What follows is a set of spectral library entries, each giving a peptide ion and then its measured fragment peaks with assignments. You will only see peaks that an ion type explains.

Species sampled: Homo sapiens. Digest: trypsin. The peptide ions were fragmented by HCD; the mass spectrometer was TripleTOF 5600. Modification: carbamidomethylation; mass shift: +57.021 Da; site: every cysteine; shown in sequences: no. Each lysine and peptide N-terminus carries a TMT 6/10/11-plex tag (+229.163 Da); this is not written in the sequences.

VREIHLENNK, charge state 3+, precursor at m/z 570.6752
110.071/44 immonium H
112.087/4 immonium R-NH3
223.157/6 int IH-CO
230.170/100 cleaved tag
243.174/6 b2²⁺
251.151/7 int IH
301.243/5 a1
307.696/5 b3²⁺
329.239/6 b1
376.278/38 y1
424.256/8 b5-NH3²⁺
432.768/26 b5²⁺
485.341/5 b2
489.313/7 b6²⁺
490.321/14 y2
553.830/6 b7²⁺
587.337/5 y3-NH3
597.359/28 b3-NH3
604.364/27 y3
610.855/5 b8²⁺
614.382/8 b3
699.477/8 a4
710.444/29 b4-NH3
715.390/7 y4-H2O
716.387/8 y4-NH3
727.468/8 b4
733.406/27 y4
836.533/8 a5
846.496/13 y5
864.527/13 b5
983.545/9 y6
Estimated probability: 99%